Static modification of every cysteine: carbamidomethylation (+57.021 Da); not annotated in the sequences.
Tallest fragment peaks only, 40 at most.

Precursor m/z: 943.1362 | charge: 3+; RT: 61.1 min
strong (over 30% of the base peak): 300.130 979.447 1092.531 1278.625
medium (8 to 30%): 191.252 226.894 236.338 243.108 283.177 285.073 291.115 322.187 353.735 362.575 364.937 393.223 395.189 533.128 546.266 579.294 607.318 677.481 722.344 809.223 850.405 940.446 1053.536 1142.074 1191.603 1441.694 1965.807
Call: NQGVFPPEALYAVYSVIEQDDVAFR (prob. 0.99)
Modified residues: none
Chemical formula: C130H191N31O40
Precursor mass error: +0.1 ppm
Intensity explained: 67%
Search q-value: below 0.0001
Precursor neutral mass: 2826.387 Da
Stretches of unproven order: N1-Q2, V4-F5, P6-A9, Y11-V13, D21-V22, F24-R25
Interpreted peaks: y9 = 1092.531; y8 = 979.447; y11 = 1278.625; b3 = 300.130; y10 = 1191.603; b5 = 546.266; b10 = 1053.536; y7 = 850.405; b9 = 940.446; y5 = 607.318; b2 = 243.108; y2 = 322.187; y3 = 393.223; y6 = 722.344; y12 = 1441.694; PPEA internal = 395.189

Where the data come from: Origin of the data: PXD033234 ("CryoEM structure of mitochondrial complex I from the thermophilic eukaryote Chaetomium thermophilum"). Species sampled: Thermochaetoides thermophila. Sample conditions: material: purified mitochondrial complex I. The protease here was trypsin. The instrument in this experiment was Orbitrap Fusion Lumos; ions were fragmented by HCD.